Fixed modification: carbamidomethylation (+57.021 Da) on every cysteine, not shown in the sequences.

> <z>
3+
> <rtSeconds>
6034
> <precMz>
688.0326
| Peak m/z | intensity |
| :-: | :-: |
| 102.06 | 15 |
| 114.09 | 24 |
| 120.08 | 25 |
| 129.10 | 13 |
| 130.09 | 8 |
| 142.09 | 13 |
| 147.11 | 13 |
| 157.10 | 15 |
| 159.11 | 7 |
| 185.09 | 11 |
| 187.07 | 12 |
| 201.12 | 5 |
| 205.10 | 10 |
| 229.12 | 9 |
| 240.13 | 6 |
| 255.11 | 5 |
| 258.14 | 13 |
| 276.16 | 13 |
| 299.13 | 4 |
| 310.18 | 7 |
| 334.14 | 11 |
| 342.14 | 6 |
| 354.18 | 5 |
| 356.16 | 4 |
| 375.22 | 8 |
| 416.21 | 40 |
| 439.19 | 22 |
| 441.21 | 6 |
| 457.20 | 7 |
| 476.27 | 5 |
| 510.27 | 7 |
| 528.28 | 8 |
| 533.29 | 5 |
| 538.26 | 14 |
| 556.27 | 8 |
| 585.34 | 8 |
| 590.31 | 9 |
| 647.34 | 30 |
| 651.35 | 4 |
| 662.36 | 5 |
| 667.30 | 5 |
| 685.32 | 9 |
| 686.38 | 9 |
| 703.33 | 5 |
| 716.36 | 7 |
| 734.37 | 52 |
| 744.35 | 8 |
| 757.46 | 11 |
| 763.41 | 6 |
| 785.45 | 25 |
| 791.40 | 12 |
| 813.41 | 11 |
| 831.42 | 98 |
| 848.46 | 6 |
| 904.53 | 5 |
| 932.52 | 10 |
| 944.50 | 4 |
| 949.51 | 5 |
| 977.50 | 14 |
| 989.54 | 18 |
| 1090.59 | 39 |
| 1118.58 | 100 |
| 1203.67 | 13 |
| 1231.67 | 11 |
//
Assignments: {"y1": 147.11, "y2": 276.16, "y3": 375.22, "y4": 476.27, "y5": 533.29, "y6": 590.31, "y7": 647.34, "y8": 734.37, "y9": 831.42, "y9²⁺": 416.21, "y10": 944.50, "b1": 142.09, "b2": 229.12, "b5": 585.34, "b6": 686.38, "b7": 785.45, "b8": 932.52, "b9": 989.54, "b10": 1118.58, "b11": 1231.67, "y1-H2O": 129.10, "y1-NH3": 130.09, "y2-H2O": 258.14, "y8-H2O": 716.36, "y9-H2O": 813.41, "y11-H2O²⁺": 528.28, "b3-H2O": 310.18, "a1": 114.09, "a2": 201.12, "a7": 757.46, "a8": 904.53, "a10": 1090.59, "a11": 1203.67, "PS-CO internal": 157.10, "PS internal": 185.09, "GE internal": 187.07, "FG internal": 205.10, "PSGG internal": 299.13, "FGE internal": 334.14, "PSGGG internal": 356.16, "PSGGGT internal": 457.20, "immonium E": 102.06, "immonium F": 120.08}
Candidate peptides:
1. [+42.0106]-VSVTRTVFGELPSGGGTVEK	near certain
Molecular formula: C90H148N24O31; Precursor mass error: +0.8 ppm; Matched intensity: 82%; Bond coverage: 17 of 19; From protein: Galactose mutarotase (Galm, Q8K157); Measured neutral mass: 2061.076 Da; Residues whose order the peaks leave open: V3-R5

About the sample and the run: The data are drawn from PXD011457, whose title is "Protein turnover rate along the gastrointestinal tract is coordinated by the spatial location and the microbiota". The specimen is from Mus musculus. Sample details: fraction: SAX fraction pH 11. The digestion used trypsin. Fragmented by HCD.